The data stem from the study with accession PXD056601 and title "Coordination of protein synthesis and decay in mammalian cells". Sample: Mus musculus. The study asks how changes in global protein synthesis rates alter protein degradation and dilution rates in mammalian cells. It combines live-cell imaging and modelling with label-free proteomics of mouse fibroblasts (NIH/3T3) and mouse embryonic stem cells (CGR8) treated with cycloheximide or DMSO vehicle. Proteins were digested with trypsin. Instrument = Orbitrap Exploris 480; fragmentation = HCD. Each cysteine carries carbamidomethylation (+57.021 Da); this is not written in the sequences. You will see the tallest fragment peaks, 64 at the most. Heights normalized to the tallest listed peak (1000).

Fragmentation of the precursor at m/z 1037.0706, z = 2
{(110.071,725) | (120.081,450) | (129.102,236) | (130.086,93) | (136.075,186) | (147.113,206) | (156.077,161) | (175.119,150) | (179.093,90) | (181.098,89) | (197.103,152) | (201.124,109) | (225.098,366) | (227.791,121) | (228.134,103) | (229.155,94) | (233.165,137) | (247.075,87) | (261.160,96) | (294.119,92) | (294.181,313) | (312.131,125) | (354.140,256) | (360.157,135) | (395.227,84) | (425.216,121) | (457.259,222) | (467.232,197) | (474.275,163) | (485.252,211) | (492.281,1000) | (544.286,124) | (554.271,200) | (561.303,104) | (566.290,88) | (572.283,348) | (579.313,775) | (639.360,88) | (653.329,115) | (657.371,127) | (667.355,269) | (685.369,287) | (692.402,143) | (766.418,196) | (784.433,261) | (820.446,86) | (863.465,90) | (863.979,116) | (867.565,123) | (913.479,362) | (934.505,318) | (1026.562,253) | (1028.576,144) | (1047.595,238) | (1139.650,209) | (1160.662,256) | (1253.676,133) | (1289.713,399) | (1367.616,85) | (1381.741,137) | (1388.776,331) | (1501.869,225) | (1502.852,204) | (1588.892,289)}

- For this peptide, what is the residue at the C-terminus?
  Lysine (K)

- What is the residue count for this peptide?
  18 amino acid residues.

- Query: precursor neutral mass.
  2072.127 Da, found by subtracting 1.00728 from the m/z and multiplying the difference by 2.

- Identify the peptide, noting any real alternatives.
  FLSHSLVELLNQISPTFK
Reliability: 99%

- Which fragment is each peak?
  imm H = 110.071, imm F = 120.081, y1-H2O = 129.102, y1-NH3 = 130.086, y1 = 147.113, internal-SH-CO = 197.103, internal-LS = 201.124, internal-SH = 225.098, internal-LN = 228.134, a2 = 233.165, b2 = 261.160, internal-SHS-H2O = 294.119, y2 = 294.181, internal-SHS = 312.131, y3 = 395.227, internal-LSHS = 425.216, a4 = 457.259, y4-H2O = 474.275, b4 = 485.252, y4 = 492.281, a5 = 544.286, b5-H2O = 554.271, y5-H2O = 561.303, b5 = 572.283, y5 = 579.313, a6 = 657.371, b6-H2O = 667.355, b6 = 685.369, y6 = 692.402, b7-H2O = 766.418, b7 = 784.433, y7 = 820.446, b8 = 913.479, y8 = 934.505, b9 = 1026.562, y9 = 1047.595, b10 = 1139.650, y10 = 1160.662, b11 = 1253.676, y11 = 1289.713, b12 = 1381.741, y12 = 1388.776, y13 = 1501.869, y14 = 1588.892

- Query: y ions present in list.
  y1, y2, y3, y4, y5, y6, y7, y8, y9, y10, y11, y12, y13 and y14.